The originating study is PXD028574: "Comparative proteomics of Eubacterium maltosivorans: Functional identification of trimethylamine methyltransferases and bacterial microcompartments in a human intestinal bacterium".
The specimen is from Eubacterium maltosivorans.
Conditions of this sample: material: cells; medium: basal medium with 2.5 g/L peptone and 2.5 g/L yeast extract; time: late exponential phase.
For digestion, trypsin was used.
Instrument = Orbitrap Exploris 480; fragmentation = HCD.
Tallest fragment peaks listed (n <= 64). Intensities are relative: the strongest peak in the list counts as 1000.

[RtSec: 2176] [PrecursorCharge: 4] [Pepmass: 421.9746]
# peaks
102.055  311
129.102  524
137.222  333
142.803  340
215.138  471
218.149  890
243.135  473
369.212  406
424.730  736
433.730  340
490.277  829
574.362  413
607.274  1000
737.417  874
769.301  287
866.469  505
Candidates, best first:
- KSFEDVLEYLKDAK | probable
Modified residues: none
Calculated monoisotopic mass: 1683.8720 Da
Cleavages seen: 6 of 13
Species: Eubacterium maltosivorans
Order taken from the database: K1-D5, L10-D12, A13-K14
Annotation: 102.055 [immonium E], 129.102 [y1-H2O], 215.138 [LE-CO internal], 218.149 [y2], 243.135 [LE internal], 369.212 [y6^2], 424.730 [y7-H2O^2], 433.730 [y7^2], 490.277 [y8^2], 574.362 [y5], 607.274 [b5], 737.417 [y6], 866.469 [y7]